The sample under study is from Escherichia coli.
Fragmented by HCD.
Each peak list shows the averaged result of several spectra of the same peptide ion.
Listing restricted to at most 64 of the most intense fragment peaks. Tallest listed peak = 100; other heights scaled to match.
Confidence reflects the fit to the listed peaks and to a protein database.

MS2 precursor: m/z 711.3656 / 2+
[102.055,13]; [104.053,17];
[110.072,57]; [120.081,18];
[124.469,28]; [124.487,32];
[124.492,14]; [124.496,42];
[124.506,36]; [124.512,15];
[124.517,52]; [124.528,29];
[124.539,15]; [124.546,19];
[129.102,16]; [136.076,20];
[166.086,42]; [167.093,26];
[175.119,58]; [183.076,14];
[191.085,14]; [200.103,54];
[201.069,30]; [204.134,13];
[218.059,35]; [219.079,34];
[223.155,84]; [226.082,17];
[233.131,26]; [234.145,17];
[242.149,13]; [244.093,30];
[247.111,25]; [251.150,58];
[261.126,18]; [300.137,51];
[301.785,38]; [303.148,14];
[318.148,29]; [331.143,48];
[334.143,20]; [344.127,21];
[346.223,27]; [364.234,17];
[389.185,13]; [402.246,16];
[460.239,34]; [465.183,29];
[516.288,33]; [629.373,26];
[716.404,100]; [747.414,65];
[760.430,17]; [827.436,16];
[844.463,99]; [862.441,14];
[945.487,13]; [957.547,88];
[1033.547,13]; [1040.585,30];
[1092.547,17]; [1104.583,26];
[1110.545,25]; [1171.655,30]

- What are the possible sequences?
  MSVM[+15.9949]LQSLNNIR
Certainty: very strong, 99%

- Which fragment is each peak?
  104.05 is imm(M) | 175.12 is y1 | 191.09 is a2 | 201.07 is b2-H2O | 219.08 is b2 | 300.14 is b3-H2O | 318.15 is b3 | 334.14 is int SVM[+15.9949] | 389.19 is int M[+15.9949]LQ | 402.25 is y3 | 465.18 is b4 | 516.29 is y4 | 629.37 is y5 | 716.40 is y6 | 827.44 is y7-NH3 | 844.46 is y7 | 957.55 is y8 | 1040.59 is y9-CH4SO | 1104.58 is y9

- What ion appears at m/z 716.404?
  m/z 716.404 is due to y6, that is, the last 6 residues (SLNNIR), charge 1+.

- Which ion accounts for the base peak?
  Assignment for m/z 716.404: y6, i.e. the last 6 residues (SLNNIR), charge 1+.

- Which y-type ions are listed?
  y1, y3, y4, y5, y6, y7, y8 and y9.